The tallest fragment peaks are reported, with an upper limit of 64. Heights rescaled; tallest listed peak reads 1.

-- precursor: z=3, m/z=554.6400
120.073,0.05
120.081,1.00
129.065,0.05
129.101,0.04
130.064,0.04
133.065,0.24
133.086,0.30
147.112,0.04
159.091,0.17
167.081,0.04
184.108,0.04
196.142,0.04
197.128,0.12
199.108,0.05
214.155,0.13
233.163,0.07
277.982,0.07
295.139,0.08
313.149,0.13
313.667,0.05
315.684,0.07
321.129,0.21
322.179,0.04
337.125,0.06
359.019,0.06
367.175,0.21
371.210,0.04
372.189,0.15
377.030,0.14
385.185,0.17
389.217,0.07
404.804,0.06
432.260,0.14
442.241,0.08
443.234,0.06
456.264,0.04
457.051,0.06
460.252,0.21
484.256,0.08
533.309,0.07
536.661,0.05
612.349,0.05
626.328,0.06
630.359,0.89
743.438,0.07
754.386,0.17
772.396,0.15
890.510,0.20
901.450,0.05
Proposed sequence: QIFAPSQFLPTWVK
Confidence: uncertain
Alternatives: QLFAPSQFLPTWVK (uncertain)
Mass alone cannot separate the I and L versions.
Neutral mass: 1660.898 Da
Fragment assignments (first sequence):
F immonium: 120.081
y1-H2O+: 129.101
y1+: 147.112
W immonium: 159.091
internal-PT: 199.108
a2+: 214.155
internal-PSQ-H2O: 295.139
internal-PSQ: 313.149
y5++: 315.684
internal-PTW-H2O: 367.175
b3-H2O+: 371.210
b3-NH3+: 372.189
internal-PTW: 385.185
b3+: 389.217
y3+: 432.260
b4-H2O+: 442.241
b4-NH3+: 443.234
b4+: 460.252
internal-PTWV: 484.256
y4+: 533.309
y5-H2O+: 612.349
b6-H2O+: 626.328
y5+: 630.359
y6+: 743.438
b7-H2O+: 754.386
b7+: 772.396
y7+: 890.510
b8-H2O+: 901.450

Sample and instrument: Sample species: Saccharomyces cerevisiae. Conditions of this sample: strain: BY4741; material: cells; genotype: ARD1-protein A tagged; treatment: bait Ard1p (NatA); extract: IgG affinity purification of translating ribosomes (sel-TRAP). The digest was prepared with trypsin. The mass spectrometer used was Q Exactive, with HCD as the fragmentation method.